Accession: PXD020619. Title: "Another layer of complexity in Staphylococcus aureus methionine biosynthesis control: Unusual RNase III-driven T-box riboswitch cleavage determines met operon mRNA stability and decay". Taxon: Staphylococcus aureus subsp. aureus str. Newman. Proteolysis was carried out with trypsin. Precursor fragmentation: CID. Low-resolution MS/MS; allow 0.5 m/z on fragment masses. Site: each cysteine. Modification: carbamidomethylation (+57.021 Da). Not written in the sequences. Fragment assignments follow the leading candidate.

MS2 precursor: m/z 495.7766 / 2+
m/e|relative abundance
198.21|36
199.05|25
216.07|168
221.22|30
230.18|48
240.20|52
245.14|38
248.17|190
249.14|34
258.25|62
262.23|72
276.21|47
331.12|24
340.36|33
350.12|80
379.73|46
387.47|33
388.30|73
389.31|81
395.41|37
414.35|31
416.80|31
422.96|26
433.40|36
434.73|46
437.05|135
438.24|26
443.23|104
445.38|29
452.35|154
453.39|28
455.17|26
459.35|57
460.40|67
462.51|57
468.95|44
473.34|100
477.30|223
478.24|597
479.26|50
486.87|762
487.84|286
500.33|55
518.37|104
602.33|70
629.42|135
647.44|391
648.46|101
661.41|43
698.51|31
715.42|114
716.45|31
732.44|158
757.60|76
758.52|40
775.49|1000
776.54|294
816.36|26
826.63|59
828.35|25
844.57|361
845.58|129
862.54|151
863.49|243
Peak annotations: 276.21 [y2 +EK], 389.31 [y3 +L], 518.37 [y4 +E], 647.44 [y5 +E], 775.49 [y6 +K], 388.30 [y6++], 452.35 [y7++ +K], 216.07 [b2 +SK], 473.34 [b4 +KE], 602.33 [b5 +E], 715.42 [b6 +L], 844.57 [b7 +E], 258.25 [y2-H2O], 500.33 [y4-H2O], 629.42 [y5-H2O], 198.21 [b2-H2O], 698.51 [b6-NH3], 445.38 [a4], 486.87 [precursor-H2O++], 648.46 [y5 M+1], 716.45 [b6 M+1], 776.54 [y6 M+1], 845.58 [b7 M+1]
Candidate peptides:
#1 SKKEELEK | very strong, 99%
Molecular formula: C42H75N11O16
Monoisotopic mass: 989.5393 Da
Precursor mass error: -0.7 ppm
Intensity explained: 56%
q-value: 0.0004
Protein: Chaperone protein DnaK (dnaK, A6QHC3)
Location: 556-563
Measured neutral mass: 989.539 Da